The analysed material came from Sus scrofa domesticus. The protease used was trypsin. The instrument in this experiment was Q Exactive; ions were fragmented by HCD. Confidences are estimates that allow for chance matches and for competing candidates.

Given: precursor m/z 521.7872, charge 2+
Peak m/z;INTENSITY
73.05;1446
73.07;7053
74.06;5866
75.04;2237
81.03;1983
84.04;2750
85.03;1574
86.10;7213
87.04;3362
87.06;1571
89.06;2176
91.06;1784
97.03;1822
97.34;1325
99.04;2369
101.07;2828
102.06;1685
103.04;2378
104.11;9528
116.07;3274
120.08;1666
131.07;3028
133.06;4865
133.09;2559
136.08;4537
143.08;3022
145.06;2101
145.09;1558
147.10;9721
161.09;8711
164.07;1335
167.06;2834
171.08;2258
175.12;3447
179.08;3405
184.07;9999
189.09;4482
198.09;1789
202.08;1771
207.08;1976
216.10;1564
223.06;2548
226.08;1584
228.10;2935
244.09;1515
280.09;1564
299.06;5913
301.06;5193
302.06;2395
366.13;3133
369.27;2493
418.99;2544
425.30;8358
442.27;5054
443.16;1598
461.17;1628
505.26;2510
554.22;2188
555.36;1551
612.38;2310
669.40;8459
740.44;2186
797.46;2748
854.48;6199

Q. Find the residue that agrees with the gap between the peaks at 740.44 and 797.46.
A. The spacing comes out at 57.02. That corresponds to glycine (G), residue mass 57.02.

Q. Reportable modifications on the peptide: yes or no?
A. Negative.

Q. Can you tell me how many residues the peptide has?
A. Peptide length = 12 residues.

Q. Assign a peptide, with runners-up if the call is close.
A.
- TSGGAGGLGPLR | almost certain

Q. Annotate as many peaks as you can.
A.
- a1, 74.06
- imm(L/I), 86.10
- a2, 161.09
- b2-H2O, 171.08
- y1, 175.12
- int(SGG-H2O), 184.07
- b2, 189.09
- int(SGG), 202.08
- b3-H2O, 228.10
- y4, 442.27
- y5, 555.36
- y6, 612.38
- y7, 669.40
- y8, 740.44
- y9, 797.46
- y10, 854.48